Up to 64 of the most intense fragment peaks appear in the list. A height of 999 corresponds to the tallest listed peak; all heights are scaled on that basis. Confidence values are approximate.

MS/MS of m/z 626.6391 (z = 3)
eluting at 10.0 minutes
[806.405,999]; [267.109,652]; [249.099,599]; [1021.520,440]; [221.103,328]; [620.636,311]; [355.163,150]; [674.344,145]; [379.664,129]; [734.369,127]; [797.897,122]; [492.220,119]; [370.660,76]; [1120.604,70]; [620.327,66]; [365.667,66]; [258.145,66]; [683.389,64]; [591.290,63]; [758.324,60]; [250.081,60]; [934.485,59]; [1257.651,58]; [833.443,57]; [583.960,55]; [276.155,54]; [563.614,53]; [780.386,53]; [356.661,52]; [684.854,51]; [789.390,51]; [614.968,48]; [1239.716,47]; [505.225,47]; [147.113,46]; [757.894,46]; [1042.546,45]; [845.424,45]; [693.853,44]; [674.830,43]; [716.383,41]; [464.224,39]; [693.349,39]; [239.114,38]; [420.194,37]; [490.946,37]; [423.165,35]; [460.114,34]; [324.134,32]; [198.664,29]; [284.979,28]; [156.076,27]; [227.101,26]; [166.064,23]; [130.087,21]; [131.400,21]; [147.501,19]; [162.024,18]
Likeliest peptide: EHPEQHVSTVNSKEEK
ID confidence: 0.99
Modified residues: none; Chemical formula: C78H124N24O30; Calculated monoisotopic mass: 1876.8915 Da; Precursor error: +2.1 ppm; Bonds covered: 11 of 15; Precursor neutral mass: 1876.895 Da
Ion assignments: 806.405 is y14^2, 267.109 is b2, 249.099 is b2-H2O, 1021.520 is y9, 620.636 is parent-H2O^3, 355.163 is int. PEQ, 379.664 is b6^2, 734.369 is y6, 797.897 is y14-NH3^2, 492.220 is int. HPEQ, 370.660 is b6-H2O^2, 620.327 is y5, 258.145 is y2-H2O, 591.290 is int. PEQHV, 758.324 is b6, 934.485 is y8, 1257.651 is y11, 833.443 is y7, 276.155 is y2, 147.113 is y1, 693.853 is y12^2 M+1, 693.349 is y12^2, 239.114 is a2, 420.194 is b7-H2O^2, 227.101 is int. PE, 130.087 is y1-NH3

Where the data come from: The sample material stems from Homo sapiens. Recorded for this sample: treatment: SP1 motif DNA; method: label-free; reduction/alkylation: DTT and iodoacetamide. The digest was prepared with trypsin. Method used for fragmentation: HCD.